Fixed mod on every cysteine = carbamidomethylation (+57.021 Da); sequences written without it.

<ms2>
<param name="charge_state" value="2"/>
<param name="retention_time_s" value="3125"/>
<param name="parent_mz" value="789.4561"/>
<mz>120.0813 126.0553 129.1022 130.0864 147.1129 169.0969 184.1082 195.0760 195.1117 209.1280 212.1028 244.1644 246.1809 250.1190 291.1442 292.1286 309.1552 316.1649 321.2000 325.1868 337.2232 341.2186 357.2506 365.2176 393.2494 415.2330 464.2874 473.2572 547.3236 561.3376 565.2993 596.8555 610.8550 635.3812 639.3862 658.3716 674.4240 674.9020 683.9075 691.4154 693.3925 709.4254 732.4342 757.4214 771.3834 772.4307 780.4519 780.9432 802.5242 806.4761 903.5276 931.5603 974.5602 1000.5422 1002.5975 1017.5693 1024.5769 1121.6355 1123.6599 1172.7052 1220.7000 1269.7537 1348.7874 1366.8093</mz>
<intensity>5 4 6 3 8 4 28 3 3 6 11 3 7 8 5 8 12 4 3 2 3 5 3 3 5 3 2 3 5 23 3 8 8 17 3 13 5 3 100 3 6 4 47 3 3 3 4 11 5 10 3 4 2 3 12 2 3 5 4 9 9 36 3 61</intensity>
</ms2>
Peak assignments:
- y1 +K, 147.11
- y2 +V, 246.18
- y3 +F, 393.25
- y4 +A, 464.29
- y5 +P, 561.34
- y6 +L, 674.42
- y7 +K, 802.52
- y8 +E, 931.56
- y9 +A, 1002.60
- y11 +GI, 1172.71
- y12 +P, 1269.75
- y12++, 635.38
- y13 +P, 1366.81
- y13++, 683.91
- y14++ +P, 732.43
- b2 +NP, 212.10
- b3 +P, 309.16
- b10, 1017.57
- y1-H2O, 129.10
- y1-NH3, 130.09
- y13-H2O, 1348.79
- y13-H2O++, 674.90
- b2-NH3, 195.08
- b3-H2O, 291.14
- b3-NH3, 292.13
- b10-NH3, 1000.54
- a2, 184.11
- p-H2O++, 780.45
- p-NH3++, 780.94
- internal-PA, 169.10
- internal-PP, 195.11
- internal-PAF, 316.16
- internal-PPGI, 365.22
- internal-PAFV, 415.23
- internal-PPGIAE, 565.30
- F immonium, 120.08
Possible sequences: {"NPPPGIAEKLPAFVK": "confident, 99%"}
Mass error: -0.0 ppm | Bonds covered: 13 of 14 | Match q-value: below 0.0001 | Neutral mass: 1576.898 Da | Stretches of unproven order: G5-I6

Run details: The sample under study is from Sordaria macrospora. Recorded for this sample: strain: R19027 (wild type); genotype: wild type; genome: PRJNA391581; material: mycelium; time: 7 days; medium: BMM liquid medium; method: trypsin digestion, pH 8. Protein cleavage by trypsin.